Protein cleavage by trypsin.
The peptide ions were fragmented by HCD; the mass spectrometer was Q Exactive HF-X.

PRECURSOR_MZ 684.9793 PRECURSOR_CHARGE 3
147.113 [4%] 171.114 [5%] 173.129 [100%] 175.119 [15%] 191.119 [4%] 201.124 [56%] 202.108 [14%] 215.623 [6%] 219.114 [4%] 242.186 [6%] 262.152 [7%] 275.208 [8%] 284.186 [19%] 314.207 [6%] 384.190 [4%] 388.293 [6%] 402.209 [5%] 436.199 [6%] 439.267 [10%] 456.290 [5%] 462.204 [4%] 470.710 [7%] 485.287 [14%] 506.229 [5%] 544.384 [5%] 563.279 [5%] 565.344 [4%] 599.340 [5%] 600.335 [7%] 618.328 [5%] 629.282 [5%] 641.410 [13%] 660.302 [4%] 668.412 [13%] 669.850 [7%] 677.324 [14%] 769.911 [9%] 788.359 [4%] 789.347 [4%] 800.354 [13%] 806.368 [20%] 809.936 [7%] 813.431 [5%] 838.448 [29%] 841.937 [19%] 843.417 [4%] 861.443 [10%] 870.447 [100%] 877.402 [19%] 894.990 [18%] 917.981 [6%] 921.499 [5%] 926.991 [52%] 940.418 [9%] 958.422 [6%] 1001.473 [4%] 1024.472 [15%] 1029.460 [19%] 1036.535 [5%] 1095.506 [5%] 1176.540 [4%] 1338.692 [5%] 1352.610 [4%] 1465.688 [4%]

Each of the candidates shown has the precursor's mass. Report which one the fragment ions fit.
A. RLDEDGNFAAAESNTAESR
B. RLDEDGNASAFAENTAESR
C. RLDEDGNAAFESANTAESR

Which one? B, RLDEDGNASAFAENTAESR.

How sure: almost certain, 99%
Identified fragments: y1 +R 175.119, y2 +S 262.152, y5 +TAE 563.279, y6 +N 677.324, y7 +E 806.368, y8 +A 877.402, y9 +F 1024.472, y10 +A 1095.506, b5 629.282, b7 +GN 800.354, b8(2+) +A 436.199, b9 +S 958.422, b10 +A 1029.460, b11 +F 1176.540, y6-17 660.302, y7-18 788.359, y7-17 789.347, b9-18 940.418, b9-18(2+) 470.710, b10-18(2+) 506.229, a10 1001.473
Probable co-eluting peptide: SLIGGSSLSSKDTM(+15.99)EGVLKK [z=3] - y1 147.113, b2 201.124, y2 275.208, b3 314.207, y3 388.293, y5 544.384, y9 1036.535, y12 1338.692